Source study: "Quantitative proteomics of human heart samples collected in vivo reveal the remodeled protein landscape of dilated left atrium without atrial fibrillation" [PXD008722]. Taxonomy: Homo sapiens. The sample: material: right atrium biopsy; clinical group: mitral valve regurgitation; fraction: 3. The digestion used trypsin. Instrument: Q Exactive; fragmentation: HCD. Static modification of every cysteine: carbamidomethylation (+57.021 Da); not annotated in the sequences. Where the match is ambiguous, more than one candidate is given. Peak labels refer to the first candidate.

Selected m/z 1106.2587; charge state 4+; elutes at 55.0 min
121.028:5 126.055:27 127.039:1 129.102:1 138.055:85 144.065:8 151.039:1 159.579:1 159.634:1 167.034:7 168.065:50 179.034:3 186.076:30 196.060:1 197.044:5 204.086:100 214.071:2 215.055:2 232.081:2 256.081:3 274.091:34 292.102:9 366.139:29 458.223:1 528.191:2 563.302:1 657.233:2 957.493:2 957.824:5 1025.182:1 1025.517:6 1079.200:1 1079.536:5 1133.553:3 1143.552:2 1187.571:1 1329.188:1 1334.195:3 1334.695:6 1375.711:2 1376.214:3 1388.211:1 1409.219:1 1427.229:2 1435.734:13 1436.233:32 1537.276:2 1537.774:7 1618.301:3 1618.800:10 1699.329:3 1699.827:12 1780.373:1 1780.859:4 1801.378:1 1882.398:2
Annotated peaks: none made
Possible identities: unassigned
Observed mass: 4421.006 Da